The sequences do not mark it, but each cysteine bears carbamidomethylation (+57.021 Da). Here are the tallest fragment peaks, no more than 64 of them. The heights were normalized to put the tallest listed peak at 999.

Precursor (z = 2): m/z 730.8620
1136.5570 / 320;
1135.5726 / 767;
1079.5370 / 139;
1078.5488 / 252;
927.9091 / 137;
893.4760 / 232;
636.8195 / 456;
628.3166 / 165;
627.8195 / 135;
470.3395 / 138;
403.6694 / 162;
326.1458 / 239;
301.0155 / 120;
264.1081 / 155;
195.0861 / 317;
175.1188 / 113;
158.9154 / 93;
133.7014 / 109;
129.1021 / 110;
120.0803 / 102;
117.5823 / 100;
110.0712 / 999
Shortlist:
1. STHGGQSFGGLISGR | fairly high
Calculated monoisotopic mass: 1459.7168 Da | Precursor mass error: -5.0 ppm | Bonds covered: 5 of 14 | From protein: NADH-quinone oxidoreductase (nuoG, A0A0K2G7Z6) | Location: 310-324 | Residues whose order the peaks leave open: S1-T2, G5-Q6, S7-G14
What each peak is:
175.1188,y1
893.4760,y9
1078.5488,y11
1135.5726,y12
636.8195,y13²⁺
326.1458,b3
627.8195,y13-H2O²⁺
628.3166,y13-NH3²⁺
195.0861,int(HG)
110.0712,imm. H
120.0803,imm. F

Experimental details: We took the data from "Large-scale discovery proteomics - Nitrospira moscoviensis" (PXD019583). Sample species: Nitrospira moscoviensis. Deep discovery proteomics of the nitrite-oxidizing bacterium Nitrospira moscoviensis grown on nitrite in a membrane bioreactor, to confirm expression of a genome-scale metabolic model. A soluble/whole-cell protein digest was split into 8 high pH reversed-phase fractions, and a membrane protein fraction was digested with five protease schemes; each was injected in duplicate. Sample details: run type: fraction series; strain: M-1; genome: NZ_CP011801.1; material: cells; medium: NOB mineral salts medium with nitrite; setting: membrane bioreactor, steady state; extract: soluble protein fraction, high pH reversed-phase fractionated; fraction: high pH fraction 6. Protein cleavage by trypsin. Mass spectrometer: Q Exactive.